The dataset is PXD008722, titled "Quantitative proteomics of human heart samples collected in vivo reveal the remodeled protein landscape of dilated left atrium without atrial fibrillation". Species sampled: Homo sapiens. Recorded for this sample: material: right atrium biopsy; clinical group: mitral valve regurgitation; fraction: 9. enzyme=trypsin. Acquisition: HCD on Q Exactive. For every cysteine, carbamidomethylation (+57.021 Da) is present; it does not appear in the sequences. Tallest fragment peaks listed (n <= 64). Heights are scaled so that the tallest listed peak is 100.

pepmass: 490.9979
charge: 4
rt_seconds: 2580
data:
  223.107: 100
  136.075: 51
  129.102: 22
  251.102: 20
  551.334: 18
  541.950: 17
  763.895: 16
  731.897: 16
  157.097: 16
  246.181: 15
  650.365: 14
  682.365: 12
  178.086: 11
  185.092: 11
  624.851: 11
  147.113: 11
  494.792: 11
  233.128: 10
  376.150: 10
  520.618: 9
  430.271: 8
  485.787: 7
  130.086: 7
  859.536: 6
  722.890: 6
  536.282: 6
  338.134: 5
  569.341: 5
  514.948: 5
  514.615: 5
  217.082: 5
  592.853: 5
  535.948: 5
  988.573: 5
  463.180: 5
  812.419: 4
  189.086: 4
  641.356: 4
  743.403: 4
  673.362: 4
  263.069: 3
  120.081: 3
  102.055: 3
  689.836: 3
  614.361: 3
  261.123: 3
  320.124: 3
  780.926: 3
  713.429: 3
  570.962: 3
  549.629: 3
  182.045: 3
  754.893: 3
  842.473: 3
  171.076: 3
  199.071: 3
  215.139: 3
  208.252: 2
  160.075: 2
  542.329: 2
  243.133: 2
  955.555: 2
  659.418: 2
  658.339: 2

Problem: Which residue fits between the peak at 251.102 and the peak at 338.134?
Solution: Gap 87.032: serine (S), residue mass 87.032.

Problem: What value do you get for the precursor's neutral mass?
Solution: The m/z less the proton mass (1.00728), all multiplied by 4, is 1959.962 Da.

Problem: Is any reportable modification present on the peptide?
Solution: Yes, the peptide is modified: oxidation on M7.

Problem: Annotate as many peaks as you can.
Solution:
ion	m/z
y1+ +K	147.113
y2+ +V	246.181
y5+ +RKE	659.418
y7+ +SI	859.536
y7++	430.271
y8+ +E	988.573
y8++	494.792
y9++ +L	551.334
y10++ +M[+15.9949]	624.851
y11++ +D	682.365
y12++ +Y	763.895
y13++ +P	812.419
y13+++	541.950
y14+++ +S	570.962
b2+ +SY	251.102
b3+ +S	338.134
y1-H2O+	129.102
y1-NH3+	130.086
y8-H2O++	485.787
y9-H2O++	542.329
y10-CH4SO++	592.853
y11-CH4SO++	650.365
y11-H2O++	673.362
y12-CH4SO++	731.897
y12-H2O++	754.893
b3-H2O+	320.124
a2+	223.107
internal SP-CO	157.097
internal SP	185.092
internal ES-CO	189.086
internal ES-H2O	199.071
internal LE-CO	215.139
internal ES	217.082
internal PY-CO	233.128
internal LE	243.133
internal PY	261.123
internal DM[+15.9949]	263.069
internal PYD	376.150
internal SPYD	463.180
imm E	102.055
imm Y	136.075

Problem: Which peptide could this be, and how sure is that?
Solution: SYSPYDM[+15.9949]LESIRKEVK, probability 99%